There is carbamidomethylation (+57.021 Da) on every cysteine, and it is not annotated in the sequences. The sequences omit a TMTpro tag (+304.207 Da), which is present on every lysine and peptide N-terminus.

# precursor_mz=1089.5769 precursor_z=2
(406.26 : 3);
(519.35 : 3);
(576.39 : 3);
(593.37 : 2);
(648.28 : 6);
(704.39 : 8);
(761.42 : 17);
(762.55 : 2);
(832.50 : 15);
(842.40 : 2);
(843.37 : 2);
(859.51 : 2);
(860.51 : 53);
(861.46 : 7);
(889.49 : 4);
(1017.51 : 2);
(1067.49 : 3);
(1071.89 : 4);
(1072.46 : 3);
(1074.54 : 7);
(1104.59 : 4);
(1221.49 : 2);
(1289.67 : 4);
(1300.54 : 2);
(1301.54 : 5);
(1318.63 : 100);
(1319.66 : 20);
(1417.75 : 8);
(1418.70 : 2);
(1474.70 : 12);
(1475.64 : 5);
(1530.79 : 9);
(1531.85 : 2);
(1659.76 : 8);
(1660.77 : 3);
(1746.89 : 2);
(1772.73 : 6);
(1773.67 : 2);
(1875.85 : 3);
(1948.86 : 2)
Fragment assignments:
- 648.28: y5
- 889.49: y7 +QI
- 1017.51: y8 +Q
- 1074.54: y9 +G
- 1221.49: y10 +F
- 1318.63: y11 +P
- 1474.70: y13 +GV
- 1659.76: y15 +GQ
- 1772.73: y16 +L
- 406.26: b1 +T
- 519.35: b2 +L
- 576.39: b3 +G
- 704.39: b4 +Q
- 860.51: b6 +GV
- 1104.59: b8 +PF
- 1289.67: b10 +GQ
- 1530.79: b12 +QI
- 1746.89: b14 +SE
- 1875.85: b15 +E
- 1300.54: y11-H2O
- 1301.54: y11-NH3
- 842.40: b6-H2O
- 832.50: a6
- 761.42: b5 or y6
- 861.46: b6 M+1
- 1319.66: y11 M+1
- 1475.64: y13 M+1
- 1531.85: b12 M+1
- 1660.77: y15 M+1
- 1773.67: y16 M+1
Interpretation: TLGQGVPFGQQISEEQR [0.99]
Mods: only the fixed ones | Chemical formula: C88[13C]7H153N25[15N]2O31 | Theoretical neutral mass: 2177.1401 Da | Precursor error: -0.4 ppm | Explained intensity: 92% | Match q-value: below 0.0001 | Neutral mass: 2177.139 Da | Residues the ladder does not order: G5-V6, Q11-I12, S13-E14, Q16-R17

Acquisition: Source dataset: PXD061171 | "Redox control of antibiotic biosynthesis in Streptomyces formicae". Taxonomy: Streptomyces formicae. Sample details: material: whole-cell biomass; medium: SFM agar; time: 5 days growth. The peptides result from digestion with trypsin. These are CID spectra acquired on Orbitrap Eclipse. The fragment scans are low resolution (about ±0.5 m/z).